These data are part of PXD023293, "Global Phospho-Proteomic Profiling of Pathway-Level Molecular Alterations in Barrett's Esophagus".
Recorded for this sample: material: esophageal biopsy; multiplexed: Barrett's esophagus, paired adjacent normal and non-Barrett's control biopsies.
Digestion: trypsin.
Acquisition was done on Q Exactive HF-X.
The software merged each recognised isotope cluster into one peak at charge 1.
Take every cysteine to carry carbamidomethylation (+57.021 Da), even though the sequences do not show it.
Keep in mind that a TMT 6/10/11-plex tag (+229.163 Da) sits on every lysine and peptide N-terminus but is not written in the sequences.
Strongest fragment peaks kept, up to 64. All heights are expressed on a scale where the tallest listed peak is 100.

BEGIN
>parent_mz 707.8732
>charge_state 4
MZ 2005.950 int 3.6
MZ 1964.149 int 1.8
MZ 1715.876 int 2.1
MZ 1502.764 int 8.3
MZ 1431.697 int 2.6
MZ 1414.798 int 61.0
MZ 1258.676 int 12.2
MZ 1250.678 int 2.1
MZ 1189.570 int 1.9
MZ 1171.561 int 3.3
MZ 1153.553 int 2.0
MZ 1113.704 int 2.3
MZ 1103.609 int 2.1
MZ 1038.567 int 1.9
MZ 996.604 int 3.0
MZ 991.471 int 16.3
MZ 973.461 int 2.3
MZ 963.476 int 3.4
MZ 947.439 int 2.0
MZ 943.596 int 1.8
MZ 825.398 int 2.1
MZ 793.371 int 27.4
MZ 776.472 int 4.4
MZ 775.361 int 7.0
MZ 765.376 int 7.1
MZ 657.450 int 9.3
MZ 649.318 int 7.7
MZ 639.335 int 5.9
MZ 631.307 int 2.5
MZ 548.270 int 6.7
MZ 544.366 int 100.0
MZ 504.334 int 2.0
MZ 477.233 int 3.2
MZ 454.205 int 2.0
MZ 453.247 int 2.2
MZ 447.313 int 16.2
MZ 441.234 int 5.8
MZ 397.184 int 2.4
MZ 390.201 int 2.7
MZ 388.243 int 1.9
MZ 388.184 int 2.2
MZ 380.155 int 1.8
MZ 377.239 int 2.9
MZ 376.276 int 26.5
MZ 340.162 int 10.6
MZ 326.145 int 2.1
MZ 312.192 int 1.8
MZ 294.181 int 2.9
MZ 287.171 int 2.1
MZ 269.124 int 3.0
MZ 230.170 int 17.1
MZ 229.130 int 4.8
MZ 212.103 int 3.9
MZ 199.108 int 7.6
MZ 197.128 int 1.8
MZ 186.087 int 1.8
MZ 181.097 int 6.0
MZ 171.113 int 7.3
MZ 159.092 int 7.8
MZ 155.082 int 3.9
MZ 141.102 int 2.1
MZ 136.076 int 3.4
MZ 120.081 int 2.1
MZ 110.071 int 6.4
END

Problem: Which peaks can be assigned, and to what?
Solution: 155.082 is GP internal, 159.092 is imm(W), 171.113 is PT-CO internal, 181.097 is PT-H2O internal, 186.087 is GQ internal, 199.108 is PT internal, 212.103 is GGP internal, 230.170 is whole tag, 269.124 is GGPG internal, 294.181 is PTL-H2O internal, 312.192 is PTL internal, 340.162 is PGGQ internal, 376.276 is y1, 390.201 is b1, 441.234 is PTLE internal, 447.313 is y2, 453.247 is PGGQL internal, 477.233 is b2, 544.366 is y3, 548.270 is b3, 631.307 is b4-H2O, 639.335 is PTPTLE internal, 649.318 is b4, 657.450 is y4, 765.376 is a6, 775.361 is b6-H2O, 793.371 is b6, 963.476 is a8, 973.461 is b8-H2O, 991.471 is b8, 996.604 is y8, 1171.561 is b10-H2O, 1189.570 is b10, 1431.697 is b12

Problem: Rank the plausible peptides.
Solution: CSATGSPTPTLEWTGGPGGQLPAK 0.99

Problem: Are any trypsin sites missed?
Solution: No site was missed.

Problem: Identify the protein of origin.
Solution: Basement membrane-specific heparan sulfate proteoglycan core protein (HSPG2, P98160), residues 1887 to 1910.

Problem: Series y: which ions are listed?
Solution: y1, y2, y3, y4 and y8.

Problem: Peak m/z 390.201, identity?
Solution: The annotation at m/z 390.201 is b1, which stands for the first residue (C), charge 1+.